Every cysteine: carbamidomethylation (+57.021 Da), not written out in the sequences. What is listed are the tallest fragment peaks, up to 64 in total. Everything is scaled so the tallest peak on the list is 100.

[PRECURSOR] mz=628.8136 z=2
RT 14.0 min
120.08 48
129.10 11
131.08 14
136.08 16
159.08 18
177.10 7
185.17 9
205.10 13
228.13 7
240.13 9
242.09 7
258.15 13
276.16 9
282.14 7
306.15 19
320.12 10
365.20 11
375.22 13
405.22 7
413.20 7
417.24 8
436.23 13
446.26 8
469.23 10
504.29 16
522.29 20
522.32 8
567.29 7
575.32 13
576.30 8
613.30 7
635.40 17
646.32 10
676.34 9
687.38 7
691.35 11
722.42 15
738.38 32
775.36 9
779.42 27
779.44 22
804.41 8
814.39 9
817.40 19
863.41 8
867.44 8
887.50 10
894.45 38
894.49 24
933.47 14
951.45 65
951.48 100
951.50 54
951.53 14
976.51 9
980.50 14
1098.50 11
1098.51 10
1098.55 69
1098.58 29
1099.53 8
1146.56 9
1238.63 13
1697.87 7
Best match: SAFGDGSLFVEK (99%)
PTMs: none
Elemental formula: C57H85N13O19
Calculated mass: 1255.6085 Da
Precursor mass error: +3.3 ppm
Intensity explained: 38%
Backbone bonds with an ion: 7 of 11
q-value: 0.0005
Labelled peaks: y2 = 276.16 | y3 = 375.22 | y4 = 522.29 | y7 = 779.44 | y8 = 894.45 | y9 = 951.48 | y10 = 1098.55 | b3 = 306.15 | y1-H2O = 129.10 | y2-H2O = 258.15 | y4-H2O = 504.29 | y9-H2O = 933.47 | a2 = 131.08 | imm. F = 120.08

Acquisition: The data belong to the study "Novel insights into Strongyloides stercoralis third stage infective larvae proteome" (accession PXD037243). Sample organism: Strongyloides stercoralis. Sample details: material: infective third-stage larvae (iL3); time: 3 days agar plate culture; extract: RapiGest SF in TEAB lysate, tryptic digest. Digestion was done with trypsin. For these measurements the instrument was TripleTOF 5600.